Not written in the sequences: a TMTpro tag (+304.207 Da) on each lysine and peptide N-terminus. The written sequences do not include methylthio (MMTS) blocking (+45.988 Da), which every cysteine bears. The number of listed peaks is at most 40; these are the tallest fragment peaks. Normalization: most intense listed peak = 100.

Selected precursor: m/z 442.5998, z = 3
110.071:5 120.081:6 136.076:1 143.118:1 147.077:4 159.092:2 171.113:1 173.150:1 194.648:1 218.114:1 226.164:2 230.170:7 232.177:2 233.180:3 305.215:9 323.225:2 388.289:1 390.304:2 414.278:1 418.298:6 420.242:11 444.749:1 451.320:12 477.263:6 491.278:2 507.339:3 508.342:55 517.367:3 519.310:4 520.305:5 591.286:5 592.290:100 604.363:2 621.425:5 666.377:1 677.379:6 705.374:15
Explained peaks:
b3 592.290
y2 508.342
b4 705.374
y1 451.320
b1 420.242
intact tag 305.215
a4 677.379
b2 477.263
y3 621.425
y1^2 226.164
int LG-28 143.118
int LG 171.113
Top hit: DGDILGK
Assignment confidence: 0.98
PTMs: only the fixed ones
Mass error: -5.4 ppm
Share of listed intensity explained: 75%
Cleavages seen: 6 of 6
Precursor neutral mass: 1324.778 Da

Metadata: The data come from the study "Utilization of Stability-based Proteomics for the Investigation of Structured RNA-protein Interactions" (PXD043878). The sample is from Homo sapiens. The sample: strain: LNCaP; material: nuclear lysate. Protein cleavage by trypsin. Instrument: Orbitrap Exploris 480, HCD.